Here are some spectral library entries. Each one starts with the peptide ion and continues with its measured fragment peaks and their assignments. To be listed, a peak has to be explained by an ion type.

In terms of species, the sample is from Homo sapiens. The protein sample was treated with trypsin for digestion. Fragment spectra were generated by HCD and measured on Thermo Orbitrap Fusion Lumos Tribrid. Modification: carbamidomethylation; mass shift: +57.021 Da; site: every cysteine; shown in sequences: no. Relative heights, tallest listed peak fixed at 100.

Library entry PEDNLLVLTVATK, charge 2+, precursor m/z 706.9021
129.102 50 y1-H2O
130.087 30 y1-NH3
147.112 62 y1
199.107 100 a2
227.103 65 b2
248.160 30 y2
319.198 77 y3
342.130 62 b3
343.162 29 DNL internal
418.266 39 y4
439.149 31 b4-NH3
456.174 72 b4
456.244 31 DNLL internal
519.317 43 y5
541.263 43 a5
552.234 25 b5-NH3
569.259 73 b5
632.399 82 y6
682.332 24 b6
731.466 60 y7
844.554 53 y8
P(correct): 0.99